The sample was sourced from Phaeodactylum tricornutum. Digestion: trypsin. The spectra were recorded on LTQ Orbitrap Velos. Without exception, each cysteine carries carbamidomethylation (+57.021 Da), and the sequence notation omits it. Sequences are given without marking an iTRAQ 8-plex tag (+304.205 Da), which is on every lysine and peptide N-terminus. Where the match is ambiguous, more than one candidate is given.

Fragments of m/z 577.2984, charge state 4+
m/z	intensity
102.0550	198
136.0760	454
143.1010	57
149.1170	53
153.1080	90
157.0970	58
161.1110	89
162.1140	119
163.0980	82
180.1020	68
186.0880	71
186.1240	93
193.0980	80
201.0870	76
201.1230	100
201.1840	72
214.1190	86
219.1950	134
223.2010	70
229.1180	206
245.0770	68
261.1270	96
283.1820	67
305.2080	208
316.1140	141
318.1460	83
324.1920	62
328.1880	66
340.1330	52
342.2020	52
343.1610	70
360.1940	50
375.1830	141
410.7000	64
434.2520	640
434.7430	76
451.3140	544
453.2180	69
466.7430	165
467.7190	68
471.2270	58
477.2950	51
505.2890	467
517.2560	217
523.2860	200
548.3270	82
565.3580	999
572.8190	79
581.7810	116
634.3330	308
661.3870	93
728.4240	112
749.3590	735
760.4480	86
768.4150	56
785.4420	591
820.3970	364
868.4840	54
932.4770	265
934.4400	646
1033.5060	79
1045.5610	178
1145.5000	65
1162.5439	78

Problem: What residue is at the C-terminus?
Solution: The residue is lysine (K).

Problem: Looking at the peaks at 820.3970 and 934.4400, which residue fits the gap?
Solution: A difference of 114.0430 is observed; it matches asparagine (N), residue mass 114.0429.

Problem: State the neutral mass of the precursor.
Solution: Evaluating 4 × (m/z − 1.00728) gives 2305.164 Da.

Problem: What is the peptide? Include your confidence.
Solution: EAEDANVEVLM(+15.99)GYNK, 99%

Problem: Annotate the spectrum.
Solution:
m/z 102.0550: E immonium
m/z 136.0760: Y immonium
m/z 186.0880: int AN
m/z 186.1240: int NV-CO
m/z 201.0870: int AE
m/z 201.1230: int VE-CO
m/z 214.1190: int NV
m/z 229.1180: int VE
m/z 245.0770: int ED
m/z 261.1270: int LM(+15.99)
m/z 283.1820: y2++
m/z 316.1140: int AED
m/z 318.1460: int LM(+15.99)G
m/z 324.1920: int EVL-H2O
m/z 328.1880: int VEV
m/z 342.2020: int EVL
m/z 343.1610: int NVE
m/z 360.1940: int VLM(+15.99)
m/z 434.2520: b1
m/z 434.7430: y5-CH4SO++
m/z 451.3140: y1
m/z 466.7430: y5++
m/z 477.2950: a2
m/z 505.2890: b2
m/z 523.2860: y6++
m/z 548.3270: y2-NH3
m/z 565.3580: y2
m/z 572.8190: y7++
m/z 634.3330: b3
m/z 728.4240: y3
m/z 749.3590: b4
m/z 768.4150: y4-NH3
m/z 785.4420: y4
m/z 820.3970: b5
m/z 868.4840: y5-CH4SO
m/z 932.4770: y5
m/z 934.4400: b6
m/z 1033.5060: b7
m/z 1045.5610: y6
m/z 1162.5439: b8

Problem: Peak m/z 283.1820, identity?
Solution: Ion: y2++. m/z: 283.1820. Corresponds to the last 2 residues (NK), charge 2+.

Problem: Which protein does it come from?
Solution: Gfo/Idh/MocA-like oxidoreductase N-terminal domain-containing protein (PHATRDRAFT_49287, B7GA38), residues 938 to 952.

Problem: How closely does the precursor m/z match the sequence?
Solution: Theory gives m/z 577.3003; the error is then -3.3 ppm.

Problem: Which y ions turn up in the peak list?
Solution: y1, y2, y3, y4, y5, y6 and y7.